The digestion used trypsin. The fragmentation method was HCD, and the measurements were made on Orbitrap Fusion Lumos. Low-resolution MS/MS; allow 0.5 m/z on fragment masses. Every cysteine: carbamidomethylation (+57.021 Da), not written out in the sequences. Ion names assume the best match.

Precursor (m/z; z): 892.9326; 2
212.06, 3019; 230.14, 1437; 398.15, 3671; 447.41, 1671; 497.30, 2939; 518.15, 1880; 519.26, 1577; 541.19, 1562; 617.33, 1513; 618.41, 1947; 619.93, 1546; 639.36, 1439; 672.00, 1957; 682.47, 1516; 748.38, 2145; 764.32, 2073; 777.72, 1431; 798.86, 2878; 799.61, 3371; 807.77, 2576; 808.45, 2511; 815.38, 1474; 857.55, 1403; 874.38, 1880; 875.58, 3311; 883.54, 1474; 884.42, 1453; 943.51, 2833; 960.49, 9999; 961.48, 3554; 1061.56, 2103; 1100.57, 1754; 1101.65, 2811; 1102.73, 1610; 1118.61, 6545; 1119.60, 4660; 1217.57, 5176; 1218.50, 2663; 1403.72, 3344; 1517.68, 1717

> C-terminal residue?
The residue is asparagine (N).

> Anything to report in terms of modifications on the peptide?
Modifications to report: none.

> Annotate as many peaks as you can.
  960.49 y8
  1118.61 y10
  1217.57 y11
  1119.60 y10 13C
  961.48 y8 13C
  1403.72 y13
  212.06 y2-H2O
  943.51 y8-NH3
  1218.50 y11 13C
  808.45 b9-NH3
  748.38 y6
  1061.56 y9
  1100.57 y10-H2O
  1517.68 y14
  617.33 y5-NH3
  639.36 a7
  230.14 y2

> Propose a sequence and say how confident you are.
GLPNGEVGTPDNTRFPN (99%)

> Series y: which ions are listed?
y2, y6, y8, y9, y10, y11, y13 and y14.